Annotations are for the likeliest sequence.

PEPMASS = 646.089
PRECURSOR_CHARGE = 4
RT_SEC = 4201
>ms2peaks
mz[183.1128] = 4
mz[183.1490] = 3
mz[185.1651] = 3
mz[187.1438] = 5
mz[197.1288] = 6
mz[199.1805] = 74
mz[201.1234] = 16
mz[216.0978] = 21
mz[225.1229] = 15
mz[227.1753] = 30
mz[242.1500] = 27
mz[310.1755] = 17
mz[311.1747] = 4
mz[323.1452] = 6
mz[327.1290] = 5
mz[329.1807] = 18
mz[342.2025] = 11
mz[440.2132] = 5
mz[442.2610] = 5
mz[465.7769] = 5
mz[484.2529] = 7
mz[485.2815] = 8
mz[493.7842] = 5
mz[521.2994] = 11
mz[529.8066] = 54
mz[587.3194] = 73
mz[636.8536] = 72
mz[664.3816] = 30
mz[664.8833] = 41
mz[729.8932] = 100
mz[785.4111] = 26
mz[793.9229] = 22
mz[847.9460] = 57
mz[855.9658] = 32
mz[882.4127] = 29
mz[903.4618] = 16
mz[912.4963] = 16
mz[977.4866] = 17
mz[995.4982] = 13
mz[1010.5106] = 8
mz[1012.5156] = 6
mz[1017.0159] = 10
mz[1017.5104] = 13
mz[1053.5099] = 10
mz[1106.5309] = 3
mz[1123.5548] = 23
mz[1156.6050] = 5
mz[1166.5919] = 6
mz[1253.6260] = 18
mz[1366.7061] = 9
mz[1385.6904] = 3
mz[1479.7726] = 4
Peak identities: y8²⁺ at 465.7769 | y9²⁺ +Q at 529.8066 | y10²⁺ +D at 587.3194 | y11²⁺ +V at 636.8536 | y12²⁺ +W at 729.8932 | y13²⁺ +Q at 793.9229 | y17²⁺ at 1017.0159 | b2 +IL at 227.1753 | b8 at 882.4127 | b9 +L at 995.4982 | b10 +Q at 1123.5548 | y10-NH3 at 1156.6050 | y13-NH3²⁺ at 785.4111 | b9-H2O at 977.4866 | b10-NH3 at 1106.5309 | b19-NH3²⁺ at 1053.5099 | a2 at 199.1805 | internal SL-H2O at 183.1128 | internal SL at 201.1234 | internal QS at 216.0978 | internal LQ at 242.1500 | internal NAH at 323.1452 | internal SLQ at 329.1807 | y17²⁺ M+1 at 1017.5104
Match: ILNAHMDSLQWVDQSSALLQRR
Conf.: 90%
Modifications: none
Molecular formula: C111H181N35O34S
Calculated monoisotopic mass: 2580.3231 Da
Intensity explained: 65%
Bond coverage: 9 of 21
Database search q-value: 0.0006
Protein's organism: Mus musculus

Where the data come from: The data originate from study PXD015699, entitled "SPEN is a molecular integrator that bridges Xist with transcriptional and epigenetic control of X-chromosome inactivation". Species sampled: Mus musculus. Recorded for this sample: material: nuclear extract; extract: GFP-trap immunoprecipitate. The digest was prepared with trypsin. Mass spectrometer: Q Exactive HF-X. Fragmentation method: HCD.